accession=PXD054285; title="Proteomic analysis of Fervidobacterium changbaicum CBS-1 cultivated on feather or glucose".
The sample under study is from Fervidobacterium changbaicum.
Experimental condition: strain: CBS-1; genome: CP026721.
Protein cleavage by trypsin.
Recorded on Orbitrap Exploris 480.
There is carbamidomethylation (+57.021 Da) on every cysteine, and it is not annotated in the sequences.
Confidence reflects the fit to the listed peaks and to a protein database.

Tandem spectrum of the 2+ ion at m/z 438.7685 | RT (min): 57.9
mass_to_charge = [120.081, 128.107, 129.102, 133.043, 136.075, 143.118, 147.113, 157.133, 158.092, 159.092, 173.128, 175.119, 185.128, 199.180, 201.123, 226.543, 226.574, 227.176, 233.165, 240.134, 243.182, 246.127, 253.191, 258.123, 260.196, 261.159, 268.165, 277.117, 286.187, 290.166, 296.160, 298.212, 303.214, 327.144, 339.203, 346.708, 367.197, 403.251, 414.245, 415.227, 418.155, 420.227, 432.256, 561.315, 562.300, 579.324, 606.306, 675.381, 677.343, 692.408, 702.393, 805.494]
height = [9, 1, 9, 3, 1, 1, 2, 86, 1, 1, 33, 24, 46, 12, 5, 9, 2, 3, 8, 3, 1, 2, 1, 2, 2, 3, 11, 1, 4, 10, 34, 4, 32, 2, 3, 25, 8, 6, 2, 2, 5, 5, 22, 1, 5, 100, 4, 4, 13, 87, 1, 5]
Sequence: ALIFEKR
Reliability: 0.99
Monoisotopic mass: 875.5229 Da | Share of listed intensity explained: 75% | Bond coverage: 6 of 6 | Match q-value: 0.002 | Source protein: Ornithine carbamoyltransferase (argF, A0ABX5QQI8) | Species: Fervidobacterium changbaicum | Observed mass: 875.522 Da
Identified fragments:
175.119	y1 +R
303.214	y2 +K
432.256	y3 +E
579.324	y4 +F
290.166	y4(2+)
692.408	y5 +I
346.708	y5(2+)
805.494	y6 +L
403.251	y6(2+)
185.128	b2 +AL
298.212	b3 +I
158.092	y1-NH3
286.187	y2-NH3
414.245	y3-H2O
415.227	y3-NH3
561.315	y4-H2O
562.300	y4-NH3
675.381	y5-NH3
157.133	a2
199.180	internal-LI-CO
227.176	internal-LI
233.165	internal-IF-CO
261.159	internal-IF
277.117	internal-FE
120.081	imm(F)